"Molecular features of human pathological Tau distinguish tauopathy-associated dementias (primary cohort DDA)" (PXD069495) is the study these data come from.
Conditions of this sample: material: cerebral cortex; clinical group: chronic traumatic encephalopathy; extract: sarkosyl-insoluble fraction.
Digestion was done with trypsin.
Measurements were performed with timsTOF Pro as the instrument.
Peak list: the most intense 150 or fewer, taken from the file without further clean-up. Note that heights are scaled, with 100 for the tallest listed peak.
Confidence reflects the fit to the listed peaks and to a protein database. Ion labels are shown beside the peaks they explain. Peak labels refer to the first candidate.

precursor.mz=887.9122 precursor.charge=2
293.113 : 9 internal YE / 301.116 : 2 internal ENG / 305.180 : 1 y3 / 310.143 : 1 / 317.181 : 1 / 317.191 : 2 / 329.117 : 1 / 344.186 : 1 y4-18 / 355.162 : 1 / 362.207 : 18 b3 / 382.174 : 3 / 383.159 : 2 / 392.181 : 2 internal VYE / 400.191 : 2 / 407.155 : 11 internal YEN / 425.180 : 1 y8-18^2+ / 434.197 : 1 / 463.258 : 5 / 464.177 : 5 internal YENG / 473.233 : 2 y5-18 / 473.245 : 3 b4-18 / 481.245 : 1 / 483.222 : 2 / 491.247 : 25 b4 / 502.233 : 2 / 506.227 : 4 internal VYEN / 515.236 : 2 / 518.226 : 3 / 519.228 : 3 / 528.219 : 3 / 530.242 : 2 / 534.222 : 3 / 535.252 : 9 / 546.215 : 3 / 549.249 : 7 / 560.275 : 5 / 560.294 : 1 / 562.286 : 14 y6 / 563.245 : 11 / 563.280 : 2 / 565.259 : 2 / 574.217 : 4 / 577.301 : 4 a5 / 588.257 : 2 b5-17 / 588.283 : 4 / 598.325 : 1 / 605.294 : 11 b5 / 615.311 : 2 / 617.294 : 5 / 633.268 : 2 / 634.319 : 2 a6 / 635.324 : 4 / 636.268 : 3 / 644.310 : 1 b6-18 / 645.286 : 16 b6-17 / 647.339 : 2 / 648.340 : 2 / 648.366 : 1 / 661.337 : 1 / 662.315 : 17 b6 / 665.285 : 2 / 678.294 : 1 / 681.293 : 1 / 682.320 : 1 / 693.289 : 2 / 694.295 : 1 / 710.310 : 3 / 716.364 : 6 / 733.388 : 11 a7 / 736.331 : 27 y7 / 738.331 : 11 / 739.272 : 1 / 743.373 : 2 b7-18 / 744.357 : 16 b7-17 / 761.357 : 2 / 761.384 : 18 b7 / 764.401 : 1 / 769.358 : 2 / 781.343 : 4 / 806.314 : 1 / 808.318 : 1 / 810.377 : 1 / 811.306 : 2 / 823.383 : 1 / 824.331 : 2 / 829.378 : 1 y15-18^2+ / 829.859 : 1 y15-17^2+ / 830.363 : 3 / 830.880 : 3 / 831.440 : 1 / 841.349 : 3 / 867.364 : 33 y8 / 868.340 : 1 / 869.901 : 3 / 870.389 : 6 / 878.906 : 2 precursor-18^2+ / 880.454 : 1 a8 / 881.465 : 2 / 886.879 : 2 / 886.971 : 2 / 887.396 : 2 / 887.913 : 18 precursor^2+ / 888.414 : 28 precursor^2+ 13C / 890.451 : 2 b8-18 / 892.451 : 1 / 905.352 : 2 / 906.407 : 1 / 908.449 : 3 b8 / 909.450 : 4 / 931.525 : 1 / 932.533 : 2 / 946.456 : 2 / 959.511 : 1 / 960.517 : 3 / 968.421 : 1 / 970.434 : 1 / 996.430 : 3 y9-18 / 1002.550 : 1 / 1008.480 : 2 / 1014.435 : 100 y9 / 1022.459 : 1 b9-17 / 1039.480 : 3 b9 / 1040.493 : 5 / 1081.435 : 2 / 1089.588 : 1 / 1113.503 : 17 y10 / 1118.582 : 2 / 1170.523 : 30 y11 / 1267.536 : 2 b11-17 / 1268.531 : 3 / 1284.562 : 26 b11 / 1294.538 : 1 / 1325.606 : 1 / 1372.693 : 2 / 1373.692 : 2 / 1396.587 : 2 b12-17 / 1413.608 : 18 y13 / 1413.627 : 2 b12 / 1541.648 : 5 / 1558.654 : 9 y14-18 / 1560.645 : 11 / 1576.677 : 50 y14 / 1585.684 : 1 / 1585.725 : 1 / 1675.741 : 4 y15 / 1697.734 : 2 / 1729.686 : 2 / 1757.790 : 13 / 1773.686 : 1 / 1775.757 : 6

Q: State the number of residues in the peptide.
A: The peptide is 16 residues long.

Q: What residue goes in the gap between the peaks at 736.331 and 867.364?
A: The observed gap, 131.033, agrees with the residue mass of methionine (M), 131.040.

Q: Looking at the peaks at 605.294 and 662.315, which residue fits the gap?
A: With a residue mass of 57.021, glycine (G) matches the gap of 57.021.

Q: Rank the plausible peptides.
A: VVYENGVFMC[Propionamide]AEGTGK
Estimated probability: 99%
Lower-ranked matches: none found

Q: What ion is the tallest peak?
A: Identity of m/z 1014.435: y9 - the last 9 residues (FMCAEGTGK), charge 1+.

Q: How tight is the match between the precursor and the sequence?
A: The computed m/z is 887.9106; the error is therefore +1.8 ppm.